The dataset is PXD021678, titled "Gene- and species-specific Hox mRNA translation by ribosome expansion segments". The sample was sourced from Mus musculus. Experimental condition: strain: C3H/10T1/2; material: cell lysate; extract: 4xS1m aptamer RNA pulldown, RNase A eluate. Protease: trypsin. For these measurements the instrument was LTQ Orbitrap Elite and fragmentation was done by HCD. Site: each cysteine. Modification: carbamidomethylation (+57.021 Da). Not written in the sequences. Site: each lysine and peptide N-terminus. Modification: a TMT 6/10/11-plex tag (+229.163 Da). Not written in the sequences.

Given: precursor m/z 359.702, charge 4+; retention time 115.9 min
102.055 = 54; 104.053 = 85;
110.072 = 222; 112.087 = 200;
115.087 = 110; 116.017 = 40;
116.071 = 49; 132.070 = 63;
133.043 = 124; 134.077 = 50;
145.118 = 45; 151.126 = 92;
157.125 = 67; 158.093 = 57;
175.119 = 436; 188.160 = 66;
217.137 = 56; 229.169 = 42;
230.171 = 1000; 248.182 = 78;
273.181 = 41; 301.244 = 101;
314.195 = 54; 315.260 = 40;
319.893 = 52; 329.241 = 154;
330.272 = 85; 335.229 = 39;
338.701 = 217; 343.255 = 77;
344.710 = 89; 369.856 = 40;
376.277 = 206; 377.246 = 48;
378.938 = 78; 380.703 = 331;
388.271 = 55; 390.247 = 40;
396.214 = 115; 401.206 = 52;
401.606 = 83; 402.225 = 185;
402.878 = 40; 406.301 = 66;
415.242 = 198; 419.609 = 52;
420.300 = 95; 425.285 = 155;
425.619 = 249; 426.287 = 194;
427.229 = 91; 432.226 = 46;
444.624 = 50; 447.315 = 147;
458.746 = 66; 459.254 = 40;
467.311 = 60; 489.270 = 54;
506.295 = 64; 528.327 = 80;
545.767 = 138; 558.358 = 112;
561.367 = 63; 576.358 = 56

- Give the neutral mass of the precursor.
  Taking the proton mass 1.00728 off the m/z and then multiplying by 4 gives 1434.779 Da.

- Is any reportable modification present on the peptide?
  No reportable modification.

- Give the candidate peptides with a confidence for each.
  {"VCRDMITRR": 0.99}

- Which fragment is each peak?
  104.053 Imm-M; 112.087 Imm-R-NH3; 133.043 Imm-C(cam); 158.093 y1-NH3; 175.119 y1; 230.171 cleaved tag; 273.181 y4++; 301.244 a1; 314.195 y2-NH3; 329.241 b1; 338.701 y5++; 369.856 y8+++; 380.703 b4++; 396.214 y6++; 415.242 y3-NH3; 489.270 b2; 528.327 y4-NH3; 545.767 y8-NH3++

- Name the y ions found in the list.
  y1, y4, y5, y6 and y8.

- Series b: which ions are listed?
  b1, b2 and b4.

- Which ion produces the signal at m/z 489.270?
  That peak, m/z 489.270, is b2: the first 2 residues (VC), charge 1+.